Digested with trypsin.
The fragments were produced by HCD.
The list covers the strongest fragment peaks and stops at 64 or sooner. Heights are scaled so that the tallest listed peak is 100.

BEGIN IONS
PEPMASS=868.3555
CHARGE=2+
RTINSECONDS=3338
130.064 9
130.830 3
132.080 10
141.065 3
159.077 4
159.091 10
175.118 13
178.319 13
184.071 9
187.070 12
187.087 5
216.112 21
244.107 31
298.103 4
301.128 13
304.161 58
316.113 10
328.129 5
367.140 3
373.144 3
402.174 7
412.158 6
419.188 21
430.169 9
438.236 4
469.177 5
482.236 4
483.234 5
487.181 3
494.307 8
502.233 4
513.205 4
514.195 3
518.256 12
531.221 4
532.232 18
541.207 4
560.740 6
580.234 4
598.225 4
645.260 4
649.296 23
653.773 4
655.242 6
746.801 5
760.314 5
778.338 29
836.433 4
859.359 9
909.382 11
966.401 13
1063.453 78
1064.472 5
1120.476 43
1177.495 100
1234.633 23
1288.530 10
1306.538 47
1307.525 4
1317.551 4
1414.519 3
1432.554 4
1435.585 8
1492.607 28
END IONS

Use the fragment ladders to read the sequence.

A precursor at m/z 868.3555 with charge 2+ means a neutral mass of 1734.696 Da.

Start at 19.018 (water plus a proton) and follow the y series from the C-terminus:
y1 175.118: +156.100 = R
y2 304.161: +129.043 = E
y3 419.188: +115.027 = D
y4 518.256: +99.068 = V
y5 649.296: +131.040 = M
y6 778.338: +129.042 = E
y7 909.382: +131.044 = M
y8 966.401: +57.019 = G
y9 1063.453: +97.052 = P
y10 1120.476: +57.023 = G
y11 1177.495: +57.019 = G
y12 1306.538: +129.043 = E
y13 1435.585: +129.047 = E
y14 1492.607: +57.022 = G
The gap from the last y ion to the whole peptide (MH+) is 243.10, which corresponds to a gap that fits D + Q, or E + N, or G + W (order open)

b series (read from the N-terminus; start 1.007, a proton):
b2 244.107: +243.100 = a gap that fits D + Q, or E + N, or G + W (order open)
b3 301.128: +57.021 = G
b4 430.169: +129.041 = E
b? 1432.554: +1002.385 = residues not identified by this step
End of the b ladder to MH+ - H2O: 285.14 = a gap that fits E + R, or V + W (order open)

What the steps support is <gap 243.100>GEEGGPGMEMVDER; they leave the rest open.

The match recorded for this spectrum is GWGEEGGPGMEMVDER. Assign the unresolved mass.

GW accounts for the 243.100 gap (calc. 243.101).
The peptide's calculated mass is 1734.698 Da.

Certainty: 99%
Peak identities:
- 1177.495: y11
- 1063.453: y9
- 304.161: y2
- 1306.538: y12
- 1120.476: y10
- 244.107: b2
- 778.338: y6
- 1492.607: y14
- 649.296: y5
- 419.188: y3
- 216.112: a2
- 532.232: y9++
- 966.401: y8
- 301.128: b3
- 175.118: y1
- 518.256: y4
- 187.070: int(GE)
- 909.382: y7
- 1288.530: y12-H2O
- 316.113: int(GEE)
- 159.091: immonium W
- 430.169: b4
- 859.359: p-H2O++
- 1435.585: y13
- 402.174: a4
- 655.242: b7-H2O
- 412.158: b4-H2O
- 560.740: y10++
- 746.801: y14++
- 159.077: int(GE-CO)
- 598.225: b6-H2O
- 653.773: y12++
- 645.260: y12-NH3++
- 298.103: int(GEE-H2O)
- 541.207: b5-H2O
- 1432.554: b14